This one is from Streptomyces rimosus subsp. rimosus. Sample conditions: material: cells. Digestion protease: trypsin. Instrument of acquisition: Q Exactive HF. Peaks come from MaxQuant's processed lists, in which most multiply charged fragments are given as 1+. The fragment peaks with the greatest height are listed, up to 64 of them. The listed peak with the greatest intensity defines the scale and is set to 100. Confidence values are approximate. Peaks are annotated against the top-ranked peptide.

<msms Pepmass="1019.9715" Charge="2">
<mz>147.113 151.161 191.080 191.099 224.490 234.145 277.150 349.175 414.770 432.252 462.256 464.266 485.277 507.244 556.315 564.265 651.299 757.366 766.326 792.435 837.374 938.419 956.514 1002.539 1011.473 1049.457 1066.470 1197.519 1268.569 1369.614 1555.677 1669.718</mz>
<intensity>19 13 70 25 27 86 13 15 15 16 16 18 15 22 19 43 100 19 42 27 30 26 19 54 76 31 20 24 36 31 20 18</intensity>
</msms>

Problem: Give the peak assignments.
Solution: 147.113 is y1; 234.145 is y2; 349.175 is y3; 507.244 is y5; 564.265 is y6; 651.299 is y7; 766.326 is y8; 837.374 is y9; 938.419 is y10; 1066.470 is y11; 1197.519 is y12; 1268.569 is y13; 1369.614 is y14; 1669.718 is y17; 485.277 is b4; 556.315 is b5; 1049.457 is y11-NH3; 1011.473 is parent-NH3 2+

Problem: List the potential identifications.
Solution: KIQDANTAMQTADSGGTDSK
Assignment confidence: secure

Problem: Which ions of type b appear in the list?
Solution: b4 and b5.